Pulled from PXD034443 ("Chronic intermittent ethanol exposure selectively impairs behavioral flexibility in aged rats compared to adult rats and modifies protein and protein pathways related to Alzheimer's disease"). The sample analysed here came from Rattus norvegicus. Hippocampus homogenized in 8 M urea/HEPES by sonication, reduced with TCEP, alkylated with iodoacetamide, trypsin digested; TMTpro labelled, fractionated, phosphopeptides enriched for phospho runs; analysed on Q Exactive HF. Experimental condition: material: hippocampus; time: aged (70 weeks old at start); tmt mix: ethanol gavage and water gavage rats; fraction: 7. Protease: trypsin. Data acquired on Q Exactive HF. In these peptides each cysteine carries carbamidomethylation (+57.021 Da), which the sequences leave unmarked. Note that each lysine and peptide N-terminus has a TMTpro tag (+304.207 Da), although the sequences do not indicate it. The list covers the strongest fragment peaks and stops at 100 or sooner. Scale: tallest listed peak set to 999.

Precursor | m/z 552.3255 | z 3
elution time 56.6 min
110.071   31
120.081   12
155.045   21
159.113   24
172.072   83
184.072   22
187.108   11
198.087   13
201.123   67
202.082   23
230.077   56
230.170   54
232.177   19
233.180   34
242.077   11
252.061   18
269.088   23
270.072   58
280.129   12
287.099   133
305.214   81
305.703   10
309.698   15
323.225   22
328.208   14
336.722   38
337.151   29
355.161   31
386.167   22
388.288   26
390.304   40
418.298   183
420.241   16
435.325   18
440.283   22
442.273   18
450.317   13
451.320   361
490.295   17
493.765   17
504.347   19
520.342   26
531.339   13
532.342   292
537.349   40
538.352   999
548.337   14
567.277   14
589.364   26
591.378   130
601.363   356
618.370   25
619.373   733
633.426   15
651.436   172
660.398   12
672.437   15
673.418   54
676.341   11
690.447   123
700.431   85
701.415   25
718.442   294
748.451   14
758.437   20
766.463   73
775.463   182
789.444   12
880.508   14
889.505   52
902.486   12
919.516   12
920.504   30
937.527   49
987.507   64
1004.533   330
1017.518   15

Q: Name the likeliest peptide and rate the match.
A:
#1 LNSVGNDLSK - 99%

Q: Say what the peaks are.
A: y1 (451.320), y2 (538.352), y3 (651.436), y4 (766.463), y5 (880.508), y6 (937.527), b1 (418.298), b2 (532.342), b3 (619.373), b4 (718.442), b5 (775.463), b6 (889.505), b7 (1004.533), y2-H2O (520.342), y3-H2O (633.426), y4-H2O (748.451), y6-H2O (919.516), y6-NH3 (920.504), b3-H2O (601.363), b4-H2O (700.431), b4-NH3 (701.415), b5-NH3 (758.437), b7-NH3 (987.507), a1 (390.304), a2 (504.347), a3 (591.378), a4 (690.447), int(SV-CO) (159.113), int(GN) (172.072), int(NS-H2O) (184.072), int(SV) (187.108), int(LS) (201.123), int(NS) (202.082), int(ND) (230.077), int(GND) (287.099), int(VGND) (386.167), cleaved tag (305.214)

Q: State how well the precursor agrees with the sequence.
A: The error is 0.0 ppm, given a calculated m/z of 552.3255.

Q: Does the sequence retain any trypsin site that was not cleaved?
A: Zero missed sites.

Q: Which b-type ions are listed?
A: b1, b2, b3, b4, b5, b6 and b7.

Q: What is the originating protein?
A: Integrin beta (Itgb8, A0ABK0L719), residues 166 to 175.